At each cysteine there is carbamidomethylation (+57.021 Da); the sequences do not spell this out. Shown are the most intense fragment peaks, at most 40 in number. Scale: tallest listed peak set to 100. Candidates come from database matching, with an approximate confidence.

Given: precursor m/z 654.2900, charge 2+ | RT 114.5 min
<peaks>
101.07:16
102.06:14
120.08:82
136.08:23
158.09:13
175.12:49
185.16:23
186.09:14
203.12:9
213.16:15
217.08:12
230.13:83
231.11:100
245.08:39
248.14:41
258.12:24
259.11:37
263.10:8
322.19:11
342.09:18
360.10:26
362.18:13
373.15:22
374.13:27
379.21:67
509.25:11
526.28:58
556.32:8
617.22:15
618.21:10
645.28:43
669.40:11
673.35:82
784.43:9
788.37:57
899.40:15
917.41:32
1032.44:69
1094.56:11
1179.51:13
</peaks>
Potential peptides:
#1 QFDEDFFGFR [0.99]
Mods: none
Matched intensity: 74%
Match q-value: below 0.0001
Fragment matches:
101.07	a1
102.06	immonium E
120.08	immonium F
158.09	y1-NH3
175.12	y1
217.08	internal DE-CO
245.08	internal DE
248.14	a2
258.12	b2-H2O
259.11	b2-NH3
263.10	internal FD
322.19	y2
342.09	internal DED-H2O
360.10	internal DED
362.18	y3-NH3
373.15	b3-H2O
374.13	b3-NH3
379.21	y3
509.25	y4-NH3
526.28	y4
617.22	b5-H2O
645.28	precursor-H2O²⁺
673.35	y5
788.37	y6
899.40	y7-H2O
917.41	y7
1032.44	y8
1179.51	y9

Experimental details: The sample derives from Chlamydomonas reinhardtii. Cleavage enzyme: trypsin. Setup: Q Exactive HF, HCD.